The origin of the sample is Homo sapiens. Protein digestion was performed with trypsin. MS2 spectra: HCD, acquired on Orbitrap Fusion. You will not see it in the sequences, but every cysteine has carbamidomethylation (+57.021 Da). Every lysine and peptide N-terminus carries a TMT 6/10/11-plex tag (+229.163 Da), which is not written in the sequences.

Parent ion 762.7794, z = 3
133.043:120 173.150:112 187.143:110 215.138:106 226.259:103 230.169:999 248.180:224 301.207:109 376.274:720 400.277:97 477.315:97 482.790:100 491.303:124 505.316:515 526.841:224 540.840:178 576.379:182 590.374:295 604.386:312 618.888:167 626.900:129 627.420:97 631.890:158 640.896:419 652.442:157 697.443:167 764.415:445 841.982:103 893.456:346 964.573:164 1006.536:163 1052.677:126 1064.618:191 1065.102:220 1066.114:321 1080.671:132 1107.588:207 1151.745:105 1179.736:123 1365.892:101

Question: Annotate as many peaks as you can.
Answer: y1 +K (376.274), y2 +E (505.316), y3 +V (604.386), y4 +C (764.415), y5 +E (893.456), y6 +L (1006.536), y7 +T (1107.588), b1 +A (301.207), b2 +V (400.277), b8^2+ (491.303), b9 +V (1080.671), b9^2+ (540.840), b10 +V (1179.736), b10^2+ (590.374), b11^2+ +T (640.896), b12^2+ +L (697.443), b14^2+ +EC (841.982), b4-NH3 (652.442), b8-NH3 (964.573), b8-NH3^2+ (482.790), b11-H2O^2+ (631.890), a9 (1052.677), a10 (1151.745), internal-TL-CO (187.143), internal-TL (215.138), immonium C(cam) (133.043), intact tag (230.169)

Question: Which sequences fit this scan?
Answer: AVLRPSGAVVTLECVEK 0.99

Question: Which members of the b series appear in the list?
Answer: b1, b2, b8, b9, b10, b11, b12 and b14.

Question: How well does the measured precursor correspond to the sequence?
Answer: Calculated m/z 762.7800 implies an error of -0.8 ppm.

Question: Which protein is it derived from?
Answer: Nitric oxide synthase-interacting protein (NOSIP, Q9Y314), residues 237 to 253.